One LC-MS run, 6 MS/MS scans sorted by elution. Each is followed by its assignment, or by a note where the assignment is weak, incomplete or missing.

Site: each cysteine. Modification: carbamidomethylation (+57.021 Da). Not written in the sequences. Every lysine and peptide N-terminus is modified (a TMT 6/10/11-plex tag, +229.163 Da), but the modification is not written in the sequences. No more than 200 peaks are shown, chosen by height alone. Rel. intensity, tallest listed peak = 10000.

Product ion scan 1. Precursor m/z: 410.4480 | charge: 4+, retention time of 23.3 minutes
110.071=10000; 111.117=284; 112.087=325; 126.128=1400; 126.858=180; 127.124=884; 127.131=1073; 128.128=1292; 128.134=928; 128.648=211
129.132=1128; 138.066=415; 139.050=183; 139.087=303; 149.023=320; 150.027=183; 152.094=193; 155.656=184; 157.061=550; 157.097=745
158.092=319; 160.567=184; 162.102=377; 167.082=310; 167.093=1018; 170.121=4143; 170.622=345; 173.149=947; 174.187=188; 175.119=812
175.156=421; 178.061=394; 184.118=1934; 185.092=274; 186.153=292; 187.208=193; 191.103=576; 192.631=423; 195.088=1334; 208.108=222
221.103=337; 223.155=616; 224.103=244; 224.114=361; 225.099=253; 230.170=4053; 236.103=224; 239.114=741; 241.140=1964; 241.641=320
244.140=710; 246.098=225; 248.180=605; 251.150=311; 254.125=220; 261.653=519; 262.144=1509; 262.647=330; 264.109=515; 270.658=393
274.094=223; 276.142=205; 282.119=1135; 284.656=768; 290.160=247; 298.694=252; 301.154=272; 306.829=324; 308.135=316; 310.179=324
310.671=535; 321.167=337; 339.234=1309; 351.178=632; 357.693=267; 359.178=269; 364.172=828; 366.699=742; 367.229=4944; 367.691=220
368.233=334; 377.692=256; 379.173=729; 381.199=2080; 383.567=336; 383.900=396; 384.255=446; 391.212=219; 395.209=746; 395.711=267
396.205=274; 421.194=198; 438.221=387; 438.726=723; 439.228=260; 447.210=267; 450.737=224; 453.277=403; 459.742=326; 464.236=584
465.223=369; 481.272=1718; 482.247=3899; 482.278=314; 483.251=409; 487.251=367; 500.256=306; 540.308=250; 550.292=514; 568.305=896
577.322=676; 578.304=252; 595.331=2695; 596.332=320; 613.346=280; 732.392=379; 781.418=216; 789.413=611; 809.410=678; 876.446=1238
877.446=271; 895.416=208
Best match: HNSPSGHLTHS[Phospho]R
How sure: 0.99
Not ruled out: none
PTMs: phosphorylation on S11; Calculated monoisotopic mass: 1637.7627 Da; Mass error: +0.1 ppm; Explained intensity: 71%; Residues whose order the peaks leave open: P4-G6, H7-S11
Labelled peaks:
immonium H: 110.071
immonium R-NH3: 112.087
reporter ion: 126.128
reporter ion: 127.124
reporter ion: 127.131
reporter ion: 128.128
reporter ion: 128.134
reporter ion: 129.132
internal SP-CO: 157.097
y1-NH3: 158.092
internal SP-H2O: 167.082
internal GH-CO: 167.093
y1: 175.119
b1(2+): 184.118
internal SP: 185.092
y3-H3PO4(2+): 191.103
internal GH: 195.088
internal TH-H2O: 221.103
internal HL-CO: 223.155
whole tag: 230.170
internal TH: 239.114
b2(2+): 241.140
b2(2+) isotope: 241.641
y2-H3PO4: 244.140
internal HL: 251.150
internal SGH-H2O: 264.109
b3-NH3(2+): 276.142
internal SGH: 282.119
b3(2+): 284.656
a1: 339.234
y6-H3PO4(2+): 366.699
b1: 367.229
b5-H2O(2+): 367.691
b1 isotope: 368.233
internal PSGH: 379.173
y3-H3PO4: 381.199
y7-H3PO4(2+): 395.209
y7-H3PO4(2+) isotope: 395.711
b6-H2O(2+): 396.205
y8-H3PO4(2+): 438.726
y8-H3PO4(2+) isotope: 439.228
a2: 453.277
b7-NH3(2+): 465.223
b2: 481.272
y4-H3PO4: 482.247
b2 isotope: 482.278
y4-H3PO4 isotope: 483.251
y9-H3PO4(2+): 487.251
a3: 540.308
b3-H2O: 550.292
b3: 568.305
y5-H3PO4: 595.331
y5-H3PO4 isotope: 596.332
y6-H3PO4: 732.392
a6: 781.418
y7-H3PO4: 789.413
b6: 809.410
y8-H3PO4: 876.446
y8-H3PO4 isotope: 877.446

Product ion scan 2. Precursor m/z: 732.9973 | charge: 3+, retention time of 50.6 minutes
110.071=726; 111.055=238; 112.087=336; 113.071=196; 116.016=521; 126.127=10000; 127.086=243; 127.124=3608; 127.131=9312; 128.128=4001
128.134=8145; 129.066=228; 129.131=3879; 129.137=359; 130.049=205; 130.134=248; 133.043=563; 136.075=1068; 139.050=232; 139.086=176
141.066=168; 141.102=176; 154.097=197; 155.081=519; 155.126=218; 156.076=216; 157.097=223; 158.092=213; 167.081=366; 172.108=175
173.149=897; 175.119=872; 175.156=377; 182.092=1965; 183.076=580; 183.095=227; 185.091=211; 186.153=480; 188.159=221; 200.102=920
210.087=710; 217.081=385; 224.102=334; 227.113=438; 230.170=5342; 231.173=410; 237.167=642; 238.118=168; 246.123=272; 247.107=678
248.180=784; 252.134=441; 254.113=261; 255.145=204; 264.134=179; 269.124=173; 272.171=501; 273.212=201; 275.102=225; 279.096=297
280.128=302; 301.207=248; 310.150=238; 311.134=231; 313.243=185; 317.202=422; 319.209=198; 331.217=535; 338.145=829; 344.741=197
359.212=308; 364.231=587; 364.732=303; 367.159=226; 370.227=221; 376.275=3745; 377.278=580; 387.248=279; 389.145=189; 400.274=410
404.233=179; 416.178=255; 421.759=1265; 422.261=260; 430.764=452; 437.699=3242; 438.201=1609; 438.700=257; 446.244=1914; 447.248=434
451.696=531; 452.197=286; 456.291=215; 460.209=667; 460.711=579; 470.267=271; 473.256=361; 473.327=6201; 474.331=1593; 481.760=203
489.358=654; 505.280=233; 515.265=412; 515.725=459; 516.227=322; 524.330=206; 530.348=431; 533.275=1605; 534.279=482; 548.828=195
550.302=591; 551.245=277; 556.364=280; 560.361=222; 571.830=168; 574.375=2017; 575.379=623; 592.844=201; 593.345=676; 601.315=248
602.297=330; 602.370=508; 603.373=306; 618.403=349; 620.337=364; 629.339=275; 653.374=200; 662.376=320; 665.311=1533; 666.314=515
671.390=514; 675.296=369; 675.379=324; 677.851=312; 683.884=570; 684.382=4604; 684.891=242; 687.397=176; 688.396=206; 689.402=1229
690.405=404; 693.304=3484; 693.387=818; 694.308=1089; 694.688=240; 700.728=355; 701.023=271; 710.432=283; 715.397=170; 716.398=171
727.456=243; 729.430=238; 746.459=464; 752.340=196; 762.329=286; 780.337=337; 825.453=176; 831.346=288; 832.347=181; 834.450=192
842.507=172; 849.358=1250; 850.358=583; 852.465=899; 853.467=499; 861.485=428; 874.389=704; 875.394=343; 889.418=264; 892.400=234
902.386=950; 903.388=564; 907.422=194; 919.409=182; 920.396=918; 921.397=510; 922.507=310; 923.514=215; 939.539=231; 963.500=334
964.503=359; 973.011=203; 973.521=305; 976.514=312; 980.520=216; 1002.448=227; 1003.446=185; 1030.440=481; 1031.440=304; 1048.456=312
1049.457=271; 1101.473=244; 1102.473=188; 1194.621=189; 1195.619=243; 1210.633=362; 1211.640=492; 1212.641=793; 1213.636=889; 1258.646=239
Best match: TDSCSS[Phospho]AQAQYDTPK
How sure: 0.85
Not ruled out: none
PTMs: phosphorylation on S6; Calculated monoisotopic mass: 2195.9812 Da; Mass error: -5.0 ppm; Explained intensity: 58%; Residues whose order the peaks leave open: S6-A9
Labelled peaks:
reporter ion: 126.127
reporter ion: 127.124
reporter ion: 127.131
reporter ion: 128.128
reporter ion: 128.134
reporter ion: 129.131
reporter ion: 129.137
reporter ion: 130.134
immonium C(cam): 133.043
immonium Y: 136.075
whole tag: 230.170
whole tag isotope: 231.173
y2(2+): 237.167
b1: 331.217
y1: 376.275
y1 isotope: 377.278
b2: 446.244
b2 isotope: 447.248
y2: 473.327
y2 isotope: 474.331
y6-H2O(2+): 481.760
a3: 505.280
b3-H2O: 515.265
b3: 533.275
b3 isotope: 534.279
y3-H2O: 556.364
y3: 574.375
y3 isotope: 575.379
a4: 665.311
a4 isotope: 666.314
y4-H2O: 671.390
b4-H2O: 675.296
y4: 689.402
y4 isotope: 690.405
b4: 693.304
b4 isotope: 694.308
a5: 752.340
b5-H2O: 762.329
b5: 780.337
y5-H2O: 834.450
b6-H3PO4: 849.358
b6-H3PO4 isotope: 850.358
y5: 852.465
y5 isotope: 853.467
b7-H3PO4: 920.396
b7-H3PO4 isotope: 921.397
y6-NH3: 963.500
y6-NH3 isotope: 964.503
y6: 980.520
b8-H3PO4: 1048.456
b8-H3PO4 isotope: 1049.457

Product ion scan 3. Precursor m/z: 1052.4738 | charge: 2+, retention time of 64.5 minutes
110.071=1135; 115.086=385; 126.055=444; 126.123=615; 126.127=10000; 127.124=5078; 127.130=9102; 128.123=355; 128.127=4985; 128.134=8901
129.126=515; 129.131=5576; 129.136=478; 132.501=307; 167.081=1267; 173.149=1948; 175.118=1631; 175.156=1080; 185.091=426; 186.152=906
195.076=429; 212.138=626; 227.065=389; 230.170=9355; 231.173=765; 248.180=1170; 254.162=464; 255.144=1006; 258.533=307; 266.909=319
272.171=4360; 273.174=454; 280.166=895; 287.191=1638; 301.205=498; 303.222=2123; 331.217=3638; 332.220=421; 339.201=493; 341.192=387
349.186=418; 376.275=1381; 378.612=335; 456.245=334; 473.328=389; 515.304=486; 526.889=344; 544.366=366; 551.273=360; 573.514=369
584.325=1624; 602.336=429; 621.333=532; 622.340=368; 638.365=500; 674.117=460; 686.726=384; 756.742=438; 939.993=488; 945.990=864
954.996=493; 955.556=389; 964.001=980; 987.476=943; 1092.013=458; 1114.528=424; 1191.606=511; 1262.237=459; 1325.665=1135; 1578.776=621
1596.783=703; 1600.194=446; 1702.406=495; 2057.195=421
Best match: TPSS[Phospho]PLQSCTPSLS[Phospho]PR
How sure: 0.70
Not ruled out: TPSSPLQSCT[Phospho]PSLS[Phospho]PR, 0.20; TPSSPLQS[Phospho]CTPSLS[Phospho]PR, 0.10
Too few site-determining ions to place the modification firmly.
Labelled peaks (first sequence):
reporter ion: 126.123
reporter ion: 126.127
reporter ion: 127.124
reporter ion: 127.130
reporter ion: 128.123
reporter ion: 128.127
reporter ion: 128.134
reporter ion: 129.126
reporter ion: 129.131
reporter ion: 129.136
y1: 175.118
whole tag: 230.170
whole tag isotope: 231.173
y2-H2O: 254.162
y2-NH3: 255.144
y2: 272.171
y2 isotope: 273.174
a1: 303.222
b1: 331.217
b1 isotope: 332.220
internal PLQ: 339.201
y3-H3PO4: 341.192
b3: 515.304
b4-H3PO4: 584.325
y6-H3PO4: 638.365
y10-H3PO4: 1114.528

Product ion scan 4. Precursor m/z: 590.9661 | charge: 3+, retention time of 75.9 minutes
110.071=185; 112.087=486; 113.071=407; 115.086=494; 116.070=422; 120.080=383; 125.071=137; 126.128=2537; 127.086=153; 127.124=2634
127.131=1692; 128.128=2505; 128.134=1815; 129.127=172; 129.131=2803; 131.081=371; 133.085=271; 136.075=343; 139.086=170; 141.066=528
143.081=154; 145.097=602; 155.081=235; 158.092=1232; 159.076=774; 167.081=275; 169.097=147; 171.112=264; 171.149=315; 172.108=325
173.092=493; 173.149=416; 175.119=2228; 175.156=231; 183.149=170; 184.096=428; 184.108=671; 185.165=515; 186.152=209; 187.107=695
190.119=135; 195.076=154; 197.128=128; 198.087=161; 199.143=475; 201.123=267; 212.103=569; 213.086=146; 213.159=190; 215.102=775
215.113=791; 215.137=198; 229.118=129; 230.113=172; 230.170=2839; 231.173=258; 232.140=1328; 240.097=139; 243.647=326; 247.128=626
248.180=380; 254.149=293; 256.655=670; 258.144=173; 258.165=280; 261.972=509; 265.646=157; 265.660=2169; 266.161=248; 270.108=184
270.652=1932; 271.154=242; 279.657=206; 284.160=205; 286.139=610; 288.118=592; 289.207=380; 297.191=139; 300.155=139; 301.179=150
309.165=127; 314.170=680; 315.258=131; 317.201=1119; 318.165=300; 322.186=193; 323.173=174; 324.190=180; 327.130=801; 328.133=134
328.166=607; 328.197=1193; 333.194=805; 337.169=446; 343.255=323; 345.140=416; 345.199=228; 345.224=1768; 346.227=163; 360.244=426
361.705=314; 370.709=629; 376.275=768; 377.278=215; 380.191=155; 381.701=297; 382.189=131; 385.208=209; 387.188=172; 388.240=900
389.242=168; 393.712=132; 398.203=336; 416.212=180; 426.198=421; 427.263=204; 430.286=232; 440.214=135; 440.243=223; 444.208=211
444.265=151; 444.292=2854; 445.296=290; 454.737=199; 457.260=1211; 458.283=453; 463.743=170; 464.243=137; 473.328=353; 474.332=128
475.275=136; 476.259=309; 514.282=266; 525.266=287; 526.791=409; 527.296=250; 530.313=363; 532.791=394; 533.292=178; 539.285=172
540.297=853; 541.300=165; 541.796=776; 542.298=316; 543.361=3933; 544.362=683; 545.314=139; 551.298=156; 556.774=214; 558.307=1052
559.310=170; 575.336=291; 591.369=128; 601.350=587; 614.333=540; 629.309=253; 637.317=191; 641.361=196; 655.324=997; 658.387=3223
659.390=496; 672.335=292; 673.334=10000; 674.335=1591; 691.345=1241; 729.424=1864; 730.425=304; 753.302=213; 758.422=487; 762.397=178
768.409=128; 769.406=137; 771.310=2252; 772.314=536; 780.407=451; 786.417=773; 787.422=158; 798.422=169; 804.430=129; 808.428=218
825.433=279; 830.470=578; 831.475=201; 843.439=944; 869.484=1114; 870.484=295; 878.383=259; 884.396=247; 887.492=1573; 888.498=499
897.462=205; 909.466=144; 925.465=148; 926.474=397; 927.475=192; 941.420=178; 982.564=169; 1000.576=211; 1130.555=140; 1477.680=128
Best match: SAS[Phospho]TDLGTADVVLGR
How sure: 0.85
Not ruled out: SAST[Phospho]DLGTADVVLGR, 0.15
Too few site-determining ions to place the modification firmly.
PTMs: phosphorylation on S3; Calculated monoisotopic mass: 1769.8763 Da; Mass error: +0.1 ppm; Explained intensity: 66%; Residues whose order the peaks leave open: S3-T4
Labelled peaks (first sequence):
immonium R-NH3: 112.087
reporter ion: 126.128
reporter ion: 127.124
reporter ion: 127.131
reporter ion: 128.128
reporter ion: 128.134
reporter ion: 129.127
reporter ion: 129.131
internal GT-CO: 131.081
internal GT-H2O: 141.066
internal TA-CO: 145.097
internal TA-H2O: 155.081
y1-NH3: 158.092
internal GT: 159.076
internal LG: 171.112
internal VV-CO: 171.149
internal TA: 173.092
y1: 175.119
internal VL-CO: 185.165
internal DV-CO: 187.107
internal VV: 199.143
internal DL-CO: 201.123
internal GTA-H2O: 212.103
internal VL: 213.159
internal DV: 215.102
y2-NH3: 215.113
internal DL: 229.118
internal GTA: 230.113
whole tag: 230.170
whole tag isotope: 231.173
y2: 232.140
internal TAD-H2O: 270.108
internal DLG: 286.139
internal TAD: 288.118
a1: 289.207
internal DVV: 314.170
b1: 317.201
y3-NH3: 328.197
internal GTAD: 345.140
y3: 345.224
y3 isotope: 346.227
a2: 360.244
internal ADVV: 385.208
internal TDLG: 387.188
b2: 388.240
b2 isotope: 389.242
y4-NH3: 427.263
y4: 444.292
y4 isotope: 445.296
b3-H3PO4: 457.260
y5: 543.361
y5 isotope: 544.362
y11(2+): 558.307
y6-NH3: 641.361
y6: 658.387
y6 isotope: 659.390
b5-H3PO4: 673.334
b5-H3PO4 isotope: 674.335
y7: 729.424
y7 isotope: 730.425
b5-H2O: 753.302
b5: 771.310
b5 isotope: 772.314
b6-H3PO4: 786.417
b6-H3PO4 isotope: 787.422
y8: 830.470
y8 isotope: 831.475
b7-H3PO4: 843.439
y9-H2O: 869.484
y9-H2O isotope: 870.484
b6: 884.396
y9: 887.492
y9 isotope: 888.498
b7: 941.420
y10-H2O: 982.564
y10: 1000.576
b10-H3PO4: 1130.555

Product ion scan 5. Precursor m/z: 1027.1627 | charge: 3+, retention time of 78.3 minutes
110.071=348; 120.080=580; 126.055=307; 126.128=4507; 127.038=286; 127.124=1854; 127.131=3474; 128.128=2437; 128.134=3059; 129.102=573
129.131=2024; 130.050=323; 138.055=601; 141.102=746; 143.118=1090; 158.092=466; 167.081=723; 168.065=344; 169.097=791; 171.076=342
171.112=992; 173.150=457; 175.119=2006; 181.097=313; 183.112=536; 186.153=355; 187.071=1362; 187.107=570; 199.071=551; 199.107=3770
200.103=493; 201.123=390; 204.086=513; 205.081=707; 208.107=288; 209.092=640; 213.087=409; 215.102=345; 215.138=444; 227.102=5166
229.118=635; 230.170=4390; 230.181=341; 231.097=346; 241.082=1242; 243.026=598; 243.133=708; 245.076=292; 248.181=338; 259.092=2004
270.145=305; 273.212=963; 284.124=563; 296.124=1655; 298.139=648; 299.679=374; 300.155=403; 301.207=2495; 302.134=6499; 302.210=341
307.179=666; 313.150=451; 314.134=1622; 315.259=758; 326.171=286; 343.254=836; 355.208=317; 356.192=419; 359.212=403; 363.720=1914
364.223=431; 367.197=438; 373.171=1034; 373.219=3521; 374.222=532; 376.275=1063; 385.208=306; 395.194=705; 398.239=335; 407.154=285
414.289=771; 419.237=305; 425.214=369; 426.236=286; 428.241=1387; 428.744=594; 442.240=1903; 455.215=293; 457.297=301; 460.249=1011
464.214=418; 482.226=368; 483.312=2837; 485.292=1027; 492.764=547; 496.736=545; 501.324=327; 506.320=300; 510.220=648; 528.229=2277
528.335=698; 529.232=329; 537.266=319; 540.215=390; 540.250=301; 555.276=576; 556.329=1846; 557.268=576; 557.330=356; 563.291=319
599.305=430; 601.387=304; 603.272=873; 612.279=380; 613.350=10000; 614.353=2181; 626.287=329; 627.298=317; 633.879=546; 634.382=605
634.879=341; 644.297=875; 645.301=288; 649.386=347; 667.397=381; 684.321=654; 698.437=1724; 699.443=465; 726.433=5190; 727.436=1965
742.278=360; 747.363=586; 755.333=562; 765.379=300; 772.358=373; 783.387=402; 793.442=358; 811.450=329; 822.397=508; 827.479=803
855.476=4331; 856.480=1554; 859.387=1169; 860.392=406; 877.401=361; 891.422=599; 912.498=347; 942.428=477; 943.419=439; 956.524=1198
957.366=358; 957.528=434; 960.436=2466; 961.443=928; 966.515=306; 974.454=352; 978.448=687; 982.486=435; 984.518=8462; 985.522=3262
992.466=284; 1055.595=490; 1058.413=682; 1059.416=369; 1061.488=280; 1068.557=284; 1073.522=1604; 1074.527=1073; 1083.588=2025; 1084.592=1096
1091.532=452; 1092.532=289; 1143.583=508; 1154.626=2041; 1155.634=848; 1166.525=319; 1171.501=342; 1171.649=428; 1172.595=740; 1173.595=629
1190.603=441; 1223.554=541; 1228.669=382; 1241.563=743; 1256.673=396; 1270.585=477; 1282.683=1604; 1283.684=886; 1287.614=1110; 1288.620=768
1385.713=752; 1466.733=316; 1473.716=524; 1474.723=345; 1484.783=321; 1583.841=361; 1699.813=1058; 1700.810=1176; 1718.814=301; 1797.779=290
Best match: APSAGLEEVAQPESVDVITSQSDS[Phospho]PTR
How sure: 0.95
Not ruled out: none
PTMs: phosphorylation on S24; Calculated monoisotopic mass: 3078.4597 Da; Mass error: +2.1 ppm; Explained intensity: 73%; Residues whose order the peaks leave open: P2-S3, P12-V17, S20-Q21, S22-D23, P25-T26
Labelled peaks:
reporter ion: 126.128
reporter ion: 127.124
reporter ion: 127.131
reporter ion: 128.128
reporter ion: 128.134
reporter ion: 129.131
internal GL-CO: 143.118
y1-NH3: 158.092
internal SV-H2O: 169.097
internal GL: 171.112
y1: 175.119
internal PT-H2O: 181.097
internal SV: 187.107
internal PT: 199.107
internal AQ: 200.103
internal EV-CO: 201.123
internal PE-H2O: 209.092
internal VD: 215.102
internal IT: 215.138
internal PE: 227.102
internal EV: 229.118
whole tag: 230.170
internal EE-CO: 231.097
internal EE-H2O: 241.082
internal LE: 243.133
internal EE: 259.092
a1: 273.212
internal SVD-H2O: 284.124
internal PES-H2O: 296.124
internal GLE: 300.155
b1: 301.207
internal SVD: 302.134
b1 isotope: 302.210
internal PSAG: 313.150
internal PES: 314.134
y3-H2O: 355.208
y3-NH3: 356.192
y3: 373.219
y3 isotope: 374.222
internal PSAGL: 426.236
y4-H3PO4: 442.240
a3: 457.297
b3: 485.292
internal PESVD: 528.229
a4: 528.335
internal PESVD isotope: 529.232
y10-H3PO4(2+): 537.266
y4: 540.215
internal PSAGLE: 555.276
b4: 556.329
y5-H3PO4: 557.268
b4 isotope: 557.330
b5: 613.350
b5 isotope: 614.353
internal PESVDV: 627.298
y6-H3PO4: 644.297
y6-H3PO4 isotope: 645.301
a6: 698.437
a6 isotope: 699.443
b6: 726.433
b6 isotope: 727.436
y6: 742.278
y7-H3PO4: 772.358
a7: 827.479
b7: 855.476
b7 isotope: 856.480
y8-H3PO4: 859.387
y8-H3PO4 isotope: 860.392
a8: 956.524
y8: 957.366
a8 isotope: 957.528
y9-H3PO4: 960.436
y9-H3PO4 isotope: 961.443
b8-H2O: 966.515
b8: 984.518
b8 isotope: 985.522
a9: 1055.595
y9: 1058.413
y9 isotope: 1059.416
y10-H3PO4: 1073.522
y10-H3PO4 isotope: 1074.527
b9: 1083.588
b9 isotope: 1084.592
b10: 1154.626
b10 isotope: 1155.634
y10: 1171.501
y11-H3PO4: 1172.595
y11-H3PO4 isotope: 1173.595
b11: 1282.683
b11 isotope: 1283.684
y12-H3PO4: 1287.614
y12-H3PO4 isotope: 1288.620
y14-H3PO4: 1473.716
y14-H3PO4 isotope: 1474.723
y16-H3PO4: 1699.813
y16-H3PO4 isotope: 1700.810
y16: 1797.779

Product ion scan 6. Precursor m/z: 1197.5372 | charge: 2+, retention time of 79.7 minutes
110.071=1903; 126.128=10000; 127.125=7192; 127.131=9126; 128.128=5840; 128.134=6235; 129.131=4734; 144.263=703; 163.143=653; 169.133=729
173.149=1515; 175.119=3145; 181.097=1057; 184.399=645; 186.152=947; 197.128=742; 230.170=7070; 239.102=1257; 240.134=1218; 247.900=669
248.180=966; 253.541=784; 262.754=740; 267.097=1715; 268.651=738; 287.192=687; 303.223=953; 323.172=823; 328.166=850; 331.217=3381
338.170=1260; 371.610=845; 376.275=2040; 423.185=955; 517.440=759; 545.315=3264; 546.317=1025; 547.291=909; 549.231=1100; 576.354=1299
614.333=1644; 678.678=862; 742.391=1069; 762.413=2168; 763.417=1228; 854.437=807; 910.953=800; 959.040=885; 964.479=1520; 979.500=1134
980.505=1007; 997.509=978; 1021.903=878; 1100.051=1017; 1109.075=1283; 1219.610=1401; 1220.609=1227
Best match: TVDS[Phospho]QGPT[Phospho]PVCTPTFLER
How sure: 0.45
Not ruled out: TVDS[Phospho]QGPTPVCT[Phospho]PTFLER, 0.25; TVDSQGPT[Phospho]PVCT[Phospho]PTFLER, 0.20
Too few site-determining ions to place the modification firmly.
Labelled peaks (first sequence):
reporter ion: 126.128
reporter ion: 127.125
reporter ion: 127.131
reporter ion: 128.128
reporter ion: 128.134
reporter ion: 129.131
y1: 175.119
whole tag: 230.170
a1: 303.223
b1: 331.217
b3: 545.315
b3 isotope: 546.317
y4-NH3: 547.291
b4-H3PO4: 614.333
b5-H3PO4: 742.391
y6: 762.413
y6 isotope: 763.417
y10: 1219.610
y10 isotope: 1220.609

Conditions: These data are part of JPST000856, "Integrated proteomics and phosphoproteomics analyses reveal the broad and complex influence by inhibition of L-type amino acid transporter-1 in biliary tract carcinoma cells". Organism: Homo sapiens. Sample details: strain: HuCCT1; material: biliary tract cancer cells; extract: IMAC phosphopeptide enrichment. Proteolysis: trypsin. The mass spectrometer used for acquisition was Q Exactive.